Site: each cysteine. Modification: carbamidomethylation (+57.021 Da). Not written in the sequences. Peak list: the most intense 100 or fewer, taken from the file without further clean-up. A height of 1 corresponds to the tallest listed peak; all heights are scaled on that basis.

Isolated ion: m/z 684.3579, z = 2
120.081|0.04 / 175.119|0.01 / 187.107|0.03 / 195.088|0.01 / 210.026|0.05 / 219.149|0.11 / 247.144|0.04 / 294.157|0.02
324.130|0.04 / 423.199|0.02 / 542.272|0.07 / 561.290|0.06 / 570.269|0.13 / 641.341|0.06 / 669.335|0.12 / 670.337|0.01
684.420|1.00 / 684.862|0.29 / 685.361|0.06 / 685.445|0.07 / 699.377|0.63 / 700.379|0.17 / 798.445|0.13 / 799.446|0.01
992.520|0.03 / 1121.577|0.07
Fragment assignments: y1 +R = 175.119; y6 = 699.377; y7 +V = 798.445; y9 +GH = 992.520; y10 +E = 1121.577; y10²⁺ = 561.290; b2 +FV = 247.144; b5 +EGH = 570.269; b6 +V = 669.335; a2 = 219.149; a5 = 542.272; a6 = 641.341; internal GH = 195.088; internal GHV = 294.157; internal EGH = 324.130; internal VEGH = 423.199; imm(F) = 120.081; b6 isotope = 670.337; y6 isotope = 700.379; y7 isotope = 799.446
Possible identities:
1. FVEGHVPAEQVR [0.90]
Modified residues: none
Calculated monoisotopic mass: 1366.6993 Da
Error: +1.4 ppm
Share of listed intensity explained: 54%
Bonds covered: 5 of 11
Residues whose order the peaks leave open: F1-V2, G4-H5, P7-V11

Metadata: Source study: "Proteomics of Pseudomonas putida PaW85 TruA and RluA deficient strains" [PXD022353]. The sample was obtained from Pseudomonas putida KT2440. Recorded for this sample: strain: PaW85 (KT2440 isogenic); material: whole cells; genotype: wild type; medium: M9 glucose + casamino acids; time: mid-log phase. Proteins were subjected to digestion with trypsin. Mass spectrometer: LTQ Orbitrap XL.